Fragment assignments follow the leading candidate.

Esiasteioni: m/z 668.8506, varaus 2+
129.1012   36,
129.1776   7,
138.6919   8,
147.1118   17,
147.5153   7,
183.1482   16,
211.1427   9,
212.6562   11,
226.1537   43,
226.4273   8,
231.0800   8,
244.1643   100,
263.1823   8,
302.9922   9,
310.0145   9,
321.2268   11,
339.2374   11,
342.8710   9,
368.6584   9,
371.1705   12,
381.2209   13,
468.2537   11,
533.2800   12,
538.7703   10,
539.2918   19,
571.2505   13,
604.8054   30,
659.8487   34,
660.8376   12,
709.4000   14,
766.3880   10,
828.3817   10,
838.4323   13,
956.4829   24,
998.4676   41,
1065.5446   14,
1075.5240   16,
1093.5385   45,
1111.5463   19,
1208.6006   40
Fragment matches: 147.1118 [y1 +K] | 244.1643 [y2 +P] | 381.2209 [y3 +H] | 468.2537 [y4 +S] | 539.2918 [y5 +A] | 709.4000 [y7 +AV] | 838.4323 [y8 +E] | 998.4676 [y9 +C(+57.02)] | 1111.5463 [y10 +I] | 1208.6006 [y11 +P] | 604.8054 [y11(2+)] | 226.1537 [b2 +KP] | 339.2374 [b3 +I] | 956.4829 [b9] | 1093.5385 [b10 +H] | 129.1012 [y1-H2O] | 321.2268 [b3-H2O] | 1075.5240 [b10-H2O] | 1065.5446 [a10] | 659.8487 [precursor-H2O(2+)] | 183.1482 [int(PI-CO)] | 211.1427 [int(PI)] | 371.1705 [int(PIC(+57.02))] | 571.2505 [int(PIC(+57.02)EA)]
Best match: KPIC(+57.02)EAVASHPK - secure
Precursor mass error: -7.7 ppm; Bonds covered: 10 of 11; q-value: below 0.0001; Taxon: Flavobacterium johnsoniae; Observed mass: 1335.687 Da; Stretches of unproven order: A6-V7

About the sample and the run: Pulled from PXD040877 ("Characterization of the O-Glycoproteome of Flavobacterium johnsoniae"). The sample was taken from Flavobacterium johnsoniae UW101. Conditions of this sample: strain: UW101; material: soluble fraction; extract: SDS-PAGE gel bands, trypsin digest. The enzyme used for digestion was trypsin. The instrument was Orbitrap Fusion Lumos.